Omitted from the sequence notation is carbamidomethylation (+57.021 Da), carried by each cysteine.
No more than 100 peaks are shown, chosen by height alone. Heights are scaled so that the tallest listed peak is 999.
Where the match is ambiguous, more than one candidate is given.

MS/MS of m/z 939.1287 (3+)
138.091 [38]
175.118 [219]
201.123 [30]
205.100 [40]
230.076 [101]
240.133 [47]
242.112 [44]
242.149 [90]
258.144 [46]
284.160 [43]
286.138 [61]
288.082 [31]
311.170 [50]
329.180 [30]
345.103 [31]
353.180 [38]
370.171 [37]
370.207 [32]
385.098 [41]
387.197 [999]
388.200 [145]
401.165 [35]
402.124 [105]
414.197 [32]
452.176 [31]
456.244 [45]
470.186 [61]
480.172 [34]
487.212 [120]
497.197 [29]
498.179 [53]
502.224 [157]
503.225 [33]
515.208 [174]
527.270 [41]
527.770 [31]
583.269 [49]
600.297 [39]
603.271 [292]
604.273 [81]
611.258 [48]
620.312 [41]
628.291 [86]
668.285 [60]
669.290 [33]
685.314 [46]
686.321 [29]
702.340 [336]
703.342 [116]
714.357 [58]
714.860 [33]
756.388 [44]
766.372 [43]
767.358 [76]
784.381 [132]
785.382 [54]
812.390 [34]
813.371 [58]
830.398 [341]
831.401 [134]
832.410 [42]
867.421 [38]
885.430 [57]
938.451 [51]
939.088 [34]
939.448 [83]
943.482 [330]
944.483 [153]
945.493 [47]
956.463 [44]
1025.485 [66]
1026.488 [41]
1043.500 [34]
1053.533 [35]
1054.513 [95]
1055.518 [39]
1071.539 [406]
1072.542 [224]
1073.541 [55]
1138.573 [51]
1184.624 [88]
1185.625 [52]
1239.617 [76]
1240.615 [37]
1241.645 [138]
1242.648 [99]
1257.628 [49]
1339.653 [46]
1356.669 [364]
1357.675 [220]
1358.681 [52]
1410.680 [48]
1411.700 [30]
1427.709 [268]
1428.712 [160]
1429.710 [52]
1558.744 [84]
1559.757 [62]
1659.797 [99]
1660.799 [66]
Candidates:
- NDDGLLGVTASITMAN[Deamidated]GIQLQVTDPDR: 99%
Modifications: deamidation on N16 | Formula: C117H195N33O45S | Calculated monoisotopic mass: 2814.3706 Da | Error: -2.2 ppm | Explained intensity: 92% | Bond coverage: 24 of 26 | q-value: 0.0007 | From protein: Uncharacterized protein (NVIE_016740, A0A060HS03) | Neutral mass: 2814.364 Da | Order not shown by the fragments: N1-D2, P25-D26
Ions assigned:
y1: 175.118
int(VT): 201.123
b2: 230.076
int(GVT-H2O): 240.133
int(IQ): 242.149
int(GVT): 258.144
int(DGL): 286.138
int(DDG): 288.082
int(QVT-H2O): 311.170
int(QVT): 329.180
b3: 345.103
y3-NH3: 370.171
int(QLQ): 370.207
b4-NH3: 385.098
y3: 387.197
y3 M+1: 388.200
int(DDGL): 401.165
b4: 402.124
int(N[Deamidated]GIQ): 414.197
a5: 487.212
b5-H2O: 497.197
b5-NH3: 498.179
y4: 502.224
y4 M+1: 503.225
b5: 515.208
y9-H2O²⁺: 527.270
y9-H2O²⁺ M+1: 527.770
a6: 600.297
y5: 603.271
y5 M+1: 604.273
b6: 628.291
b7-NH3: 668.285
b7-NH3 M+1: 669.290
b7: 685.314
b7 M+1: 686.321
y6: 702.340
y6 M+1: 703.342
y13²⁺: 714.357
y13²⁺ M+1: 714.860
a8: 756.388
b8-H2O: 766.372
b8-NH3: 767.358
b8: 784.381
b8 M+1: 785.382
y7-H2O: 812.390
y7-NH3: 813.371
y7: 830.398
y7 M+1: 831.401
y7 M+2: 832.410
b9-H2O: 867.421
b9: 885.430
y8: 943.482
y8 M+1: 944.483
y8 M+2: 945.493
b10: 956.463
b11-H2O: 1025.485
b11-H2O M+1: 1026.488
b11: 1043.500
y9-H2O: 1053.533
y9-NH3: 1054.513
y9-NH3 M+1: 1055.518
y9: 1071.539
y9 M+1: 1072.542
y9 M+2: 1073.541
b12-H2O: 1138.573
y10: 1184.624
y10 M+1: 1185.625
b13-H2O: 1239.617
b13-H2O M+1: 1240.615
y11: 1241.645
y11 M+1: 1242.648
b13: 1257.628
y12-NH3: 1339.653
y12: 1356.669
y12 M+1: 1357.675
y12 M+2: 1358.681
y13-NH3: 1410.680
y13: 1427.709
y13 M+1: 1428.712
y13 M+2: 1429.710
y14: 1558.744
y14 M+1: 1559.757
y15: 1659.797
y15 M+1: 1660.799

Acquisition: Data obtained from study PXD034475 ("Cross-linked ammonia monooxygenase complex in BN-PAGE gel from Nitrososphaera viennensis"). The analysed material came from Nitrososphaera viennensis EN76. Recorded for this sample: strain: EN76; material: membrane protein complex (ammonia monooxygenase band); treatment: DSSO cross-linking; medium: freshwater medium with ammonium chloride and pyruvate, continuous culture; extract: DDM membrane extract, BN-PAGE band 7. Enzymatic digestion was performed using trypsin. Mass spectrometer: Q Exactive HF. Fragmentation method: HCD.